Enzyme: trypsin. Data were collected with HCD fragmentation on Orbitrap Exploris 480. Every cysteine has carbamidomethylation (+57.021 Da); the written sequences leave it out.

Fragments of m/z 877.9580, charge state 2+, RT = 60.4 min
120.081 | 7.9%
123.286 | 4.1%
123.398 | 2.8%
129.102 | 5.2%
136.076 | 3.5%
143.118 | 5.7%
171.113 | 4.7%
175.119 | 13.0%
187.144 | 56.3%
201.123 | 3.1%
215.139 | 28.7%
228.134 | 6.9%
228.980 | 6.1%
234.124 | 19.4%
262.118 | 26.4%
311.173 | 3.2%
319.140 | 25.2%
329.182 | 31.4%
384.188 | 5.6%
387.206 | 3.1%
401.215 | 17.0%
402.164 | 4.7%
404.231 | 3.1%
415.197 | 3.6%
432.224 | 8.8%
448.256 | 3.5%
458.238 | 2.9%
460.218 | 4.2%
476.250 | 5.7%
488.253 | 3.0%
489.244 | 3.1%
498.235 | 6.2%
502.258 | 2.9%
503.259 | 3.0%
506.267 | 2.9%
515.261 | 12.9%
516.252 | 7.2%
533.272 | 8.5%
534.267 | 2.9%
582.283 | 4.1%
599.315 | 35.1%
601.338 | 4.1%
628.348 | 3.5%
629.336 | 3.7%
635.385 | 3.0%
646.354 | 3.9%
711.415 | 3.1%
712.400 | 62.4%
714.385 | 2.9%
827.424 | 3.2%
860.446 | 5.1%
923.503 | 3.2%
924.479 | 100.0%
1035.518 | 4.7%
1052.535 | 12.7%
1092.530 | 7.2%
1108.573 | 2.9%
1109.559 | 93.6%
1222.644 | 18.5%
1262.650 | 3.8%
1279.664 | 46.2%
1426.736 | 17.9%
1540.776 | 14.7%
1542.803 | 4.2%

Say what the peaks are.
immonium F (120.081); int. GI-CO (143.118); int. GI (171.113); y1 (175.119); a2 (187.144); b2 (215.139); int. IN (228.134); int. NF-CO (234.124); int. NF (262.118); b3-H2O (311.173); int. NFG (319.140); b3 (329.182); y3-NH3 (384.188); y3 (401.215); int. INFG (432.224); a4 (448.256); b4-H2O (458.238); b4 (476.250); y4 (502.258); b5-H2O (515.261); b5 (533.272); y5-NH3 (582.283); y5 (599.315); b6-H2O (628.348); b6-NH3 (629.336); b6 (646.354); y6 (712.400); y7 (827.424); y8 (924.479); y9-NH3 (1035.518); y9 (1052.535); y10-NH3 (1092.530); y10 (1109.559); y11 (1222.644); y12 (1279.664); y13 (1426.736); y14 (1540.776)

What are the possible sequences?
1) TINFGIGQPDLPTPQ[Deamidated]R - high

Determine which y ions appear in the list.
y1, y3, y4, y5, y6, y7, y8, y9, y10, y11, y12, y13 and y14.

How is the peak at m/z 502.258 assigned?
It is y4 at m/z 502.258: the last 4 residues (TPQR), charge 1+.

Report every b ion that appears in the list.
b2, b3, b4, b5 and b6.

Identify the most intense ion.
The peak at m/z 924.479 is assigned to y8, which represents the last 8 residues (PDLPTPQR), charge 1+.